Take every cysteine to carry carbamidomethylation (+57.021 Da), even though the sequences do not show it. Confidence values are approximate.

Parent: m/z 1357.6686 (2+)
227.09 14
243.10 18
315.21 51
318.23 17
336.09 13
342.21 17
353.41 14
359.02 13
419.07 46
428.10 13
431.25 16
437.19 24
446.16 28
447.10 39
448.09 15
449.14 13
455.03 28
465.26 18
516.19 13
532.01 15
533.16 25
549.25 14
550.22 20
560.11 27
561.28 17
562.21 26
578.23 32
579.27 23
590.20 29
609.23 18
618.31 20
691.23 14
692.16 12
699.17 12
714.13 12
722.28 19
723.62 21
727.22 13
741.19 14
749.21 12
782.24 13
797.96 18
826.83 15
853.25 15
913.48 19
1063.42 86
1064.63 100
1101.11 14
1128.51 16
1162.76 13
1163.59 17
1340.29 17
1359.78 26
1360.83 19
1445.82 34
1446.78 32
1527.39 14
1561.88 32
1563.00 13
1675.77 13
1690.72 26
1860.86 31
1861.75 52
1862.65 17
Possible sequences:
#1 EMGFIIYGNEDSPVVPLMLYMPAK 99%
Precursor mass error: +0.8 ppm
Intensity explained: 45%
Species: Homo sapiens
Fragment ions:
y9 1063.42
b17 1861.75
y3 315.21
b4-H2O 447.10
y13 1445.82
y13 iso1 1446.78
b5 578.23
y17 1860.86
y4 446.16
b5-H2O 560.11
a4 437.19
y13++ 723.62
a5 550.22
y6 722.28
b2-H2O 243.10
y5 609.23
b4 465.26
b3 318.23
b17 iso1 1862.65
y7 853.25
b4-H2O iso1 448.09
b6 691.23
y10 1162.76
y4-H2O 428.10

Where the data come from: Species in the dataset: Homo sapiens and Human coronavirus OC43. Digestion was done with trypsin. Spectra from Orbitrap Fusion Lumos, fragmentation method HCD. Fragment m/z values are accurate only to about 0.5.